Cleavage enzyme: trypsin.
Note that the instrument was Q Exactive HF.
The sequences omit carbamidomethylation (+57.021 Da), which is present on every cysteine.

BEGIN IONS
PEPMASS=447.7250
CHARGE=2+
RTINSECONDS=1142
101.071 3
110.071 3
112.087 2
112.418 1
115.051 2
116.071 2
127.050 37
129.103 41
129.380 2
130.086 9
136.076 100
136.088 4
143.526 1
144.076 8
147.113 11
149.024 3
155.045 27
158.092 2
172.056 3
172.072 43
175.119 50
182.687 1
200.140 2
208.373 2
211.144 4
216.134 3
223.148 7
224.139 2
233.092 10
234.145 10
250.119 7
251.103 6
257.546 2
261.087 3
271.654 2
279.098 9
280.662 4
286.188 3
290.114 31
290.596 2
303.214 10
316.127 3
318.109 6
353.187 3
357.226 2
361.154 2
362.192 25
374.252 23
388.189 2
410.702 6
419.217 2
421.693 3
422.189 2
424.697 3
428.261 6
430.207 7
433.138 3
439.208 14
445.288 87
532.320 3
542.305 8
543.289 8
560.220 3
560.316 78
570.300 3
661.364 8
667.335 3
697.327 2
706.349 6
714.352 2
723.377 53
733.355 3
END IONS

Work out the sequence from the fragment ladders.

Neutral precursor mass: 893.435 Da, from m/z 447.7250 at charge 2+.

y series, read from the C-terminus, beginning at water plus a proton (19.018):
y1 175.119: +156.101 = R
y2 303.214: +128.095 = K
y3 374.252: +71.038 = A
y4 445.288: +71.036 = A
y5 560.316: +115.028 = D
y6 723.377: +163.061 = Y
What is left from the last y ion to MH+: 171.07 = possibly G + N

From these steps alone: (171.07 Da)YDAAKR.

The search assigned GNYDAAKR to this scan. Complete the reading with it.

171.07: GN, 171.064 by calculation
The whole peptide comes to 893.436 Da, against 893.435 measured.

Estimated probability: 0.99
Assignments: 175.12 = y1, 303.21 = y2, 374.25 = y3, 445.29 = y4, 223.15 = y4²⁺, 560.32 = y5, 280.66 = y5²⁺, 723.38 = y6, 362.19 = y6²⁺, 419.22 = y7²⁺, 172.07 = b2, 158.09 = y1-NH3, 286.19 = y2-NH3, 357.23 = y3-NH3, 428.26 = y4-NH3, 542.31 = y5-H2O, 543.29 = y5-NH3, 271.65 = y5-H2O²⁺, 706.35 = y6-NH3, 353.19 = y6-H2O²⁺, 410.70 = y7-NH3²⁺, 155.05 = b2-NH3, 318.11 = b3-NH3, 433.14 = b4-NH3, 144.08 = a2, 439.21 = prec-NH3²⁺, 200.14 = int. AK, 251.10 = int. YD-CO, 279.10 = int. YD, 112.09 = immonium R-NH3, 136.08 = immonium Y